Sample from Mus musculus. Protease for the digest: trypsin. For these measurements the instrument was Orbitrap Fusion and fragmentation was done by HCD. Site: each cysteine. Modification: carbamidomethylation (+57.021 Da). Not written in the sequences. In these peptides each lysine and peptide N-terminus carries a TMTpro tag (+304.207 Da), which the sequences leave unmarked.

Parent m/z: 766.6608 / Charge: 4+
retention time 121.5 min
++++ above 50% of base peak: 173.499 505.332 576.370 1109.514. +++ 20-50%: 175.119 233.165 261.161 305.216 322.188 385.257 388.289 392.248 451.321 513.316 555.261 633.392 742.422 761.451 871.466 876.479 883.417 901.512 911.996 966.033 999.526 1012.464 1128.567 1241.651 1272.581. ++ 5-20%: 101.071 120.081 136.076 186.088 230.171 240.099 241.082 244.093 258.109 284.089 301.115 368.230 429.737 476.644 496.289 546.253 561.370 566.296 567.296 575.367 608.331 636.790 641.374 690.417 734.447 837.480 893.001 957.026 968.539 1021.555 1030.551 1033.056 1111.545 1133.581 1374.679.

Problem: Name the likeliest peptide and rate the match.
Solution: SLAGQDQEEQKLEQETQQPLR (almost certain, 99%)

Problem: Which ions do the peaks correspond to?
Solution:
101.071  imm Q
175.119  y1
186.088  int GQ
240.099  int QE-H2O
244.093  int QD
258.109  int QE
301.115  int GQD
305.216  cleaved tag
368.230  y3-NH3
385.257  y3
392.248  b1
496.289  y4-NH3
505.332  b2
513.316  y4
561.370  int QK
576.370  b3
633.392  b4
641.374  y5
690.417  int EQK
742.422  y6
761.451  b5
837.480  y11++
871.466  y7
876.479  b6
893.001  y12-NH3++
901.512  y12++
911.996  b11++
957.026  y13-H2O++
966.033  y13++
968.539  b12++
999.526  y8
1021.555  y14-H2O++
1030.551  y14++
1033.056  b13++
1111.545  y9-NH3
1128.567  y9
1133.581  b8
1241.651  y10